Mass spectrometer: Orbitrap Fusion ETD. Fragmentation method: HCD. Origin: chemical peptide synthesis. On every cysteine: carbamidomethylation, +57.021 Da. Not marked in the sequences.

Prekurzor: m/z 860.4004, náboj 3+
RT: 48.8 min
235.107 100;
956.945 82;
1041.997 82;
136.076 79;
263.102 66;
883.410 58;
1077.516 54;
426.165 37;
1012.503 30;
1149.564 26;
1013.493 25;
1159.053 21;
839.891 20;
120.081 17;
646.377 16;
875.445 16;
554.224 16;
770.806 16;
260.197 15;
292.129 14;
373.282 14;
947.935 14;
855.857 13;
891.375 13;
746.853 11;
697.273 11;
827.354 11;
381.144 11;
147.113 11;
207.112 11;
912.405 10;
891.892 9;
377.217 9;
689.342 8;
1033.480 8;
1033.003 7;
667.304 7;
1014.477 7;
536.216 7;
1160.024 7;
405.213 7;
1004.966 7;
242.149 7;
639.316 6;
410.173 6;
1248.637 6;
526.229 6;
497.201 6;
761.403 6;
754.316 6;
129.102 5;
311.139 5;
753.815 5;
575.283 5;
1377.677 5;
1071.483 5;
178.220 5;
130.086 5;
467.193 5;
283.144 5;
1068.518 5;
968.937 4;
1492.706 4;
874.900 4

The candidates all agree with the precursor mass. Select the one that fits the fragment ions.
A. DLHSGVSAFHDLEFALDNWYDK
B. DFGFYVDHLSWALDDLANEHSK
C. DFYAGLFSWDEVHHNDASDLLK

DFYAGLFSWDEVHHNDASDLLK, candidate C.

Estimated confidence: 99%
Ions assigned: y1 147.11, y2 260.20, y3 373.28, y6 646.38, y7 761.40, y8 875.45, y9 1012.50, y10 1149.56, y10++ 575.28, y11 1248.64, y12 1377.68, y12++ 689.34, y13 1492.71, y13++ 746.85, y14++ 839.89, y15++ 883.41, y16++ 956.95, y17++ 1013.49, y18++ 1042.00, y19++ 1077.52, y20++ 1159.05, b2 263.10, b3 426.17, b4 497.20, b5 554.22, b6 667.30, y1-H2O 129.10, y1-NH3 130.09, y15-NH3++ 874.90, y16-H2O++ 947.94, y17-NH3++ 1004.97, y18-NH3++ 1033.48, y19-H2O++ 1068.52, b5-H2O 536.22, a2 235.11, a5 526.23, a6 639.32, int AGL 242.15, int FY-CO 283.14, int YAG 292.13, int FY 311.14, int YAGL 405.21, immonium F 120.08, immonium Y 136.08